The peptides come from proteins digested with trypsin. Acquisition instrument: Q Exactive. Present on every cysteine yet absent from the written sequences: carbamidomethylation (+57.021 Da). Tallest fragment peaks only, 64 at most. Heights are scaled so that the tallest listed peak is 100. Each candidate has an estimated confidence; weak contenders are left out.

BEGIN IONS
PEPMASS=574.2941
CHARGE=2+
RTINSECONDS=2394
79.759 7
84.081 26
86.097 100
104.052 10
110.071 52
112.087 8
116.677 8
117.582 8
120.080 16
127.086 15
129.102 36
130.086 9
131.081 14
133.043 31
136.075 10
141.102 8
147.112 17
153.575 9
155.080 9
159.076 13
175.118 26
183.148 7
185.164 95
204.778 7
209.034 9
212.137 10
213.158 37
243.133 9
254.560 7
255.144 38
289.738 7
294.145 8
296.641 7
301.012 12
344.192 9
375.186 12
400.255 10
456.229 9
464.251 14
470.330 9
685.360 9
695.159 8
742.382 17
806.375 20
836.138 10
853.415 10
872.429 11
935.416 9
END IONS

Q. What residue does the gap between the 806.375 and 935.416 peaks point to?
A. Gap: 129.041 | Match: glutamate (E) | Residue mass: 129.043

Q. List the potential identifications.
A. VLEGPGMGLM[Oxidation]K [confident]

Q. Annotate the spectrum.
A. 84.081: imm(K-NH3) | 86.097: imm(L/I) | 104.052: imm(M) | 129.102: y1-H2O | 130.086: y1-NH3 | 147.112: y1 | 185.164: a2 | 213.158: b2 | 294.145: y2 | 375.186: y7++ | 400.255: y4-CH4SO | 464.251: y4 | 685.360: y7-CH4SO | 742.382: y8-CH4SO | 806.375: y8 | 935.416: y9

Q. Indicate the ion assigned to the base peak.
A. The signal at m/z 86.097 corresponds to imm(L/I), namely the immonium ion of leucine or isoleucine.

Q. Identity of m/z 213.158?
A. Peak at m/z 213.158, assigned b2: the first 2 residues (VL), charge 1+.

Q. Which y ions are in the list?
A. y1, y2, y4, y7, y8 and y9.